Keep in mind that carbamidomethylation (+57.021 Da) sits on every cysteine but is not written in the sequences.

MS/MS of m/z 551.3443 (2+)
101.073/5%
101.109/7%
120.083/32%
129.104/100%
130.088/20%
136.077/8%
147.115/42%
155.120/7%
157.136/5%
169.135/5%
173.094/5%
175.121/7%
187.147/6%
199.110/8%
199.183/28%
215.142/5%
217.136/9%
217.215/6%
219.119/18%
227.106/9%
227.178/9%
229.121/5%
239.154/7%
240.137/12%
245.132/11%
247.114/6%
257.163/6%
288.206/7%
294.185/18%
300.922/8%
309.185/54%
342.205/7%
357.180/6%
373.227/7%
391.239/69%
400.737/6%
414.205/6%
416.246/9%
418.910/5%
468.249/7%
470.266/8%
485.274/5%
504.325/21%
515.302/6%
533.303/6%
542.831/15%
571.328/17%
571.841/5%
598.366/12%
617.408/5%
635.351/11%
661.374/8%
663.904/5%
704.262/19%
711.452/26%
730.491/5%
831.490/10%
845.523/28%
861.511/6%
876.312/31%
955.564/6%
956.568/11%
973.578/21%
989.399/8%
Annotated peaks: 101.073 (immonium Q); 101.109 (a1); 120.083 (immonium F); 129.104 (y1-H2O); 130.088 (y1-NH3); 147.115 (y1); 199.183 (internal-LI-CO); 217.136 (internal-PF-CO); 227.178 (internal-LI); 229.121 (internal-DL); 239.154 (b2-H2O); 240.137 (b2-NH3); 245.132 (internal-PF); 257.163 (b2); 294.185 (y2); 342.205 (internal-DLI); 357.180 (internal-QDL); 373.227 (y3-H2O); 391.239 (y3); 468.249 (b4-NH3); 470.266 (internal-QDLI); 485.274 (b4); 504.325 (y4); 542.831 (p-NH3²⁺); 598.366 (b5); 617.408 (y5); 711.452 (b6); 730.491 (y6); 845.523 (y7); 955.564 (b8); 956.568 (y8-NH3); 973.578 (y8)
Ranked matches: {"KQDLILPFK": "confident, 99%"}
Modifications: none; Molecular formula: C53H88N12O13; Error: +13.3 ppm; Intensity explained: 64%; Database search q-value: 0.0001; Species: Carnobacterium maltaromaticum; Precursor neutral mass: 1100.674 Da

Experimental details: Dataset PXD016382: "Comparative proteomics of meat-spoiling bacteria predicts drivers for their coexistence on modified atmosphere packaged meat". Sample conditions: material: bacterial cells; medium: meat simulation medium; time: exponential growth phase. Digestion was done with trypsin. Acquisition details: instrument Q Exactive HF-X, fragmentation HCD.